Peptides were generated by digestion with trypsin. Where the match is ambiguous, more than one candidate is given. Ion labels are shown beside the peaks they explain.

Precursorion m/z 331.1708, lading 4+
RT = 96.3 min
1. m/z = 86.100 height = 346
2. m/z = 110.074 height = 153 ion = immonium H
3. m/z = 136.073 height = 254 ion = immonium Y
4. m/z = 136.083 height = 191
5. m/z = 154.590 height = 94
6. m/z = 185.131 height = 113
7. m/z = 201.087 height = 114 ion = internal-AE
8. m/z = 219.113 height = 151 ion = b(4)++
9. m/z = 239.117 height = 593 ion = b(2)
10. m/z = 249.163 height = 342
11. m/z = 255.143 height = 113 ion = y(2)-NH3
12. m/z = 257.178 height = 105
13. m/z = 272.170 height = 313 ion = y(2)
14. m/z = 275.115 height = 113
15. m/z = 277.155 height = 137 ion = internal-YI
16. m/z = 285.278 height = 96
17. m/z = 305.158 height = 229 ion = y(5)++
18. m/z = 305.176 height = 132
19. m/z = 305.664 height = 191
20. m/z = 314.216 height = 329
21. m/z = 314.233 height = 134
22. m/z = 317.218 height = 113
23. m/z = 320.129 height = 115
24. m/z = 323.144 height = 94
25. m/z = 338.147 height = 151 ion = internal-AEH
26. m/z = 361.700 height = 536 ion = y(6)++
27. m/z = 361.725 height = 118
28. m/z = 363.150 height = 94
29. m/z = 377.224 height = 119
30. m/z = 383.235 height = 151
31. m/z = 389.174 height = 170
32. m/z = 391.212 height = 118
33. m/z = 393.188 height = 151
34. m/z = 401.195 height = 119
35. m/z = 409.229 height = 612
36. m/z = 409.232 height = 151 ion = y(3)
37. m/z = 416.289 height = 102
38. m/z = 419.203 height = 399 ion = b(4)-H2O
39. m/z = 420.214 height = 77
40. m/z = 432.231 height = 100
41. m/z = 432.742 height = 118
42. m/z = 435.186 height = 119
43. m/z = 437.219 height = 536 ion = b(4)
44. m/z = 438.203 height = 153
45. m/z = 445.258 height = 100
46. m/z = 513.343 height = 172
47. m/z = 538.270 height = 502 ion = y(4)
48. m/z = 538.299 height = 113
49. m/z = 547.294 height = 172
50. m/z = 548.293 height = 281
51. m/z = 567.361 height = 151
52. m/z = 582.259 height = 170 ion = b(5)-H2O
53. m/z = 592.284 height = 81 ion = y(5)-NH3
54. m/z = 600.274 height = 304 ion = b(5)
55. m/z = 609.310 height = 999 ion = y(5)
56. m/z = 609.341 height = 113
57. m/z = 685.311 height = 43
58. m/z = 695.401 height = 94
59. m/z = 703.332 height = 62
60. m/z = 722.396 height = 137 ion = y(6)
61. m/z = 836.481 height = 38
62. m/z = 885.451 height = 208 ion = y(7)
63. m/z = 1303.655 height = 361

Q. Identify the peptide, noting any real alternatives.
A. HTPTYIAEHPR
Certainty: high

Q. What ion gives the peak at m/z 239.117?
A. The signal at m/z 239.117 is annotated b(2): the first 2 residues (HT), charge 1+.

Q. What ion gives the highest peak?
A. m/z 609.310 is identified as y(5), representing the last 5 residues (AEHPR), charge 1+.

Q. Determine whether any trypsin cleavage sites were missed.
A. None.